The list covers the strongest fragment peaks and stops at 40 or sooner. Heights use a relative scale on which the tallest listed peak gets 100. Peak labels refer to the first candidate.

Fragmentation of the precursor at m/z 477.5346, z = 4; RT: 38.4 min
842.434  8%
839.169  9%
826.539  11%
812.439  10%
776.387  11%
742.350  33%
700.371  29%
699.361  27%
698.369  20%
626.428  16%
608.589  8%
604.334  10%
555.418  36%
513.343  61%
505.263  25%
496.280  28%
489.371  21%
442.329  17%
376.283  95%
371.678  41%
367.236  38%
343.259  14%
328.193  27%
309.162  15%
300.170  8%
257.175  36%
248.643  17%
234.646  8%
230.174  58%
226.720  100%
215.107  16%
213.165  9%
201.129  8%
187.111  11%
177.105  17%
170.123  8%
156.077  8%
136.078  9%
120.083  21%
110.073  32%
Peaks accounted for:
376.283 y1
513.343 y2
257.175 y2++
626.428 y3
367.236 b1
496.280 b2
248.643 b2++
742.350 b4
371.678 b4++
187.111 int DV-CO
213.165 int VL
215.107 int DV
328.193 int DVL
110.073 immonium H
230.174 intact tag
Ranked matches:
1) (tmt)-HEMDVLVDLLHK(tmt) (0.99)
Formula: C80[13C]8H145N19[15N]2O23S; Monoisotopic mass: 1906.0752 Da; Mass error: +17.8 ppm; Share of listed intensity explained: 53%; Cleavages seen: 6 of 11; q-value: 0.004; Stretches of unproven order: M3-D4, V5-L9

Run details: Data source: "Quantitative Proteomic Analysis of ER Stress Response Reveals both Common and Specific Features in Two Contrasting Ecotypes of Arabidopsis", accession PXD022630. The sample under study is from Arabidopsis thaliana. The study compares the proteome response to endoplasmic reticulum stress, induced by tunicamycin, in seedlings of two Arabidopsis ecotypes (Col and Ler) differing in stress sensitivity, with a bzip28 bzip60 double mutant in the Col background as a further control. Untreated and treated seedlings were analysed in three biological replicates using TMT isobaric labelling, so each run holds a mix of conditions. Experimental condition: material: whole seedlings. Protein cleavage by trypsin. Instrument: Q Exactive, HCD.